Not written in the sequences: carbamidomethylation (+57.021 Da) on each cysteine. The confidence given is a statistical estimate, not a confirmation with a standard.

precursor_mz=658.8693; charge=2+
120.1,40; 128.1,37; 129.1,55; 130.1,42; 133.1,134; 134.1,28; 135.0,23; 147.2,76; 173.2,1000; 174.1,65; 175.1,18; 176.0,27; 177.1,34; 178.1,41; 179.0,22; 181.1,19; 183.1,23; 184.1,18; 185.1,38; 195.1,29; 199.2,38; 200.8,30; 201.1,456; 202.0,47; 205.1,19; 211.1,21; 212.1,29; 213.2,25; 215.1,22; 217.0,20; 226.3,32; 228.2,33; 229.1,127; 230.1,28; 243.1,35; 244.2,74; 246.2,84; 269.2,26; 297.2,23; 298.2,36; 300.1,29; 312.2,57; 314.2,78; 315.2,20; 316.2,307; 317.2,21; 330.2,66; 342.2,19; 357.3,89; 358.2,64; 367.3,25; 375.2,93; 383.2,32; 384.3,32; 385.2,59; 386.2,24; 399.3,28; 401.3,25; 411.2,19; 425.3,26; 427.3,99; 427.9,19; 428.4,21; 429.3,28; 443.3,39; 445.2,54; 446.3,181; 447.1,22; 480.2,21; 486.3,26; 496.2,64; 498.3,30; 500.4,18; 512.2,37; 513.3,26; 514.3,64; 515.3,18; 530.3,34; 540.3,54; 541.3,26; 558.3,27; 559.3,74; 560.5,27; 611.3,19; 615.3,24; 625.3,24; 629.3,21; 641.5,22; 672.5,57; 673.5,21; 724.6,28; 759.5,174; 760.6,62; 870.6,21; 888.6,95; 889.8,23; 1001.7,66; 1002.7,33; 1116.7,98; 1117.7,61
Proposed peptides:
  SLDLESIIAEVK | 99%
Mods: none; Formula: C58H101N13O21; Monoisotopic mass: 1315.7235 Da; Explained intensity: 58%; Observed mass: 1315.724 Da
Peak annotations: 147.2 = y_1, 246.2 = y_2, 375.2 = y_3, 446.3 = y_4, 559.3 = y_5, 672.5 = y_6, 759.5 = y_7, 888.6 = y_8, 1116.7 = y_10, 201.1 = b_2, 316.2 = b_3, 558.3 = b_5, 129.1 = y_1-H2O, 228.2 = y_2-H2O, 229.1 = y_2-NH3, 357.3 = y_3-H2O, 183.1 = b_2-H2O, 298.2 = b_3-H2O, 411.2 = b_4-H2O, 540.3 = b_5-H2O, 173.2 = a_2, 401.3 = a_4, 530.3 = a_5, 447.1 = y_4 isotope, 560.5 = y_5 isotope, 673.5 = y_6 isotope, 760.6 = y_7 isotope, 889.8 = y_8 isotope, 1117.7 = y_10 isotope

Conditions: Peptides were produced with trypsin as the protease. Fragmentation was done with HCD. MS2 resolution: low (0.5 m/z tolerance).